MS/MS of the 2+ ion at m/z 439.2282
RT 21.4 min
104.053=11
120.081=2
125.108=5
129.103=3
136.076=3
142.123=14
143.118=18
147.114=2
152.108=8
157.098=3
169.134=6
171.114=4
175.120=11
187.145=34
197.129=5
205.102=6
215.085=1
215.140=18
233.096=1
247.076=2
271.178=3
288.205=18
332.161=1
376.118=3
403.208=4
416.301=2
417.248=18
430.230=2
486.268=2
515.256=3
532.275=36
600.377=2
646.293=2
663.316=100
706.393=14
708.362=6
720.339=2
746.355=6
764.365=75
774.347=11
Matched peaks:
175.12: y1 +R
288.21: y2 +I
417.25: y3 +E
532.28: y4 +D
663.32: y5 +M
332.16: y5^2+
764.37: y6 +T
215.14: b2 +LT
271.18: y2-17
646.29: y5-17
746.36: y6-18
197.13: b2-18
187.15: a2
205.10: internal TM-28
215.09: internal TM-18
233.10: internal TM
247.08: internal MD
376.12: internal MDE
104.05: immonium M
First choice: LTMDEIR
Probability: 0.99
Error: +4.9 ppm | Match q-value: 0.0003

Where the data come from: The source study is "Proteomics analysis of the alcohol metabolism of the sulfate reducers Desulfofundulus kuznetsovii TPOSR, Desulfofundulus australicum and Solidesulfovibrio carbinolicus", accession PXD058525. Sample details: material: cells; genotype: wild type; treatment: electron donor: methanol; dose: 20 mM; medium: sulfate basal medium with cobalt and vitamin B12; time: mid-exponential phase. Protease: trypsin. The spectra come from Orbitrap Exploris 480, and fragmentation was by HCD.